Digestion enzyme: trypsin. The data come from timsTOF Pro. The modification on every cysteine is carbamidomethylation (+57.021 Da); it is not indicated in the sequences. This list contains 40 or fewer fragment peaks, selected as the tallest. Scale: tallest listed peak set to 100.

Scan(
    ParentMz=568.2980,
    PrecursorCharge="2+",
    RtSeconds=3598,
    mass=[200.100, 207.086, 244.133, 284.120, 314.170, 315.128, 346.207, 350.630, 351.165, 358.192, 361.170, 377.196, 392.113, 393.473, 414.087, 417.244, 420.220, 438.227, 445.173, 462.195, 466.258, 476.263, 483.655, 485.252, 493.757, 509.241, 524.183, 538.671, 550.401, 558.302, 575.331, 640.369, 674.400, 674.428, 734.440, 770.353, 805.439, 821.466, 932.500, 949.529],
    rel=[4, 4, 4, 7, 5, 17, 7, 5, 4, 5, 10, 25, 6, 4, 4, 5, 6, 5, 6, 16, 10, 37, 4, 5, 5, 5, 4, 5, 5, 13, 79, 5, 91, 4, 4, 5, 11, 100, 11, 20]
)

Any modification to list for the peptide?
No, none to report.

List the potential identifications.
{"DAQFVVVAMR": "almost certain, 99%"}

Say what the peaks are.
y3 +AMR at 377.196, y4 +V at 476.263, y5 +V at 575.331, y6 +V at 674.400, y7 +F at 821.466, y8 +Q at 949.529, b3 +DAQ at 315.128, b4 +F at 462.195, y5-NH3 at 558.302, y8-NH3 at 932.500, b4-NH3 at 445.173, int(AQ) at 200.100

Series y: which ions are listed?
y3, y4, y5, y6, y7 and y8.